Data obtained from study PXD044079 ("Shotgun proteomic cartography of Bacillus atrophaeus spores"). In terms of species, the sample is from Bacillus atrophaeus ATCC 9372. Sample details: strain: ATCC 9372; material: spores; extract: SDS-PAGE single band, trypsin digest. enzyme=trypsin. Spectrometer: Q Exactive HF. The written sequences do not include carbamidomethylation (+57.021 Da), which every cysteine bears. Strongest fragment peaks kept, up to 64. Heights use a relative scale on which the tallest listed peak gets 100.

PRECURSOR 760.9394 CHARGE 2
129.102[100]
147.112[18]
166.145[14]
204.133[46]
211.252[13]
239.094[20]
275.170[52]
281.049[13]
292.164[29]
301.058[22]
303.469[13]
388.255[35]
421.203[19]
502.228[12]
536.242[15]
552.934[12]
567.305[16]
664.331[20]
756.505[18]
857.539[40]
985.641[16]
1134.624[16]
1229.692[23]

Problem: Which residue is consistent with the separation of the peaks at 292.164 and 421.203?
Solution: The difference is 129.039, which corresponds to glutamate (E), residue mass 129.043.

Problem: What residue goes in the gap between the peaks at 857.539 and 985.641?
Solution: Measured gap 128.102 versus residue mass 128.095: a match to lysine (K).

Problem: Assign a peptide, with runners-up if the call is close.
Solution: YKEDKTGLVVIAGK
Estimated confidence: secure

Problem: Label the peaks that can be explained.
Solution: 129.102 is y1-H2O; 147.112 is y1; 204.133 is y2; 275.170 is y3; 292.164 is b2; 388.255 is y4; 421.203 is b3; 536.242 is b4; 567.305 is b10(2+); 664.331 is b5; 756.505 is y8; 857.539 is y9; 985.641 is y10; 1229.692 is y12

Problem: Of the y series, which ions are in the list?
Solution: y1, y2, y3, y4, y8, y9, y10 and y12.

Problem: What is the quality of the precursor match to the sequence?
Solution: The error is +2.1 ppm relative to the theoretical m/z of 760.9378.

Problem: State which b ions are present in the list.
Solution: b2, b3, b4, b5 and b10.